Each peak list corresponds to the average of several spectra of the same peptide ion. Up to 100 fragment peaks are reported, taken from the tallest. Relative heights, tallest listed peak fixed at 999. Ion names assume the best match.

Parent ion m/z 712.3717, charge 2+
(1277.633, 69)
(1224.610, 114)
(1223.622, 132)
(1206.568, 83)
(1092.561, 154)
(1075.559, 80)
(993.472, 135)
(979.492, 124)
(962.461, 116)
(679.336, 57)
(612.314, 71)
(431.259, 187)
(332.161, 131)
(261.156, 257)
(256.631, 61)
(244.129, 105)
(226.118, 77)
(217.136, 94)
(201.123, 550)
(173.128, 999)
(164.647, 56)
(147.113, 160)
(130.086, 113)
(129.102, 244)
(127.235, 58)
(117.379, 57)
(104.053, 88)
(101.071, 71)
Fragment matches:
y1 +K: 147.11
y2 +N: 261.16
y4 +GI: 431.26
y8: 979.49
y9 +L: 1092.56
y10 +M: 1223.62
y10++: 612.31
b2 +TV: 201.12
b3 +M: 332.16
b8: 993.47
b11 +GIN: 1277.63
y1-H2O: 129.10
y1-NH3: 130.09
y2-NH3: 244.13
y8-NH3: 962.46
y9-NH3: 1075.56
a2: 173.13
imm(M): 104.05
y10 isotope: 1224.61
Top hit: TVMLNYRN(deam)GINK
Confidence: confident, 99%
Competing matches: -
Mods: deamidation on N8
Calculated monoisotopic mass: 1422.7289 Da
Share of listed intensity explained: 86%
Bond coverage: 6 of 11
Protein match: Glutamate synthase [NADPH] large chain (gltB, P09831)
Species: Escherichia coli
Order taken from the database: T1-V2, N5-N8, G9-I10

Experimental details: The sample was obtained from Escherichia coli. Fragmentation by HCD.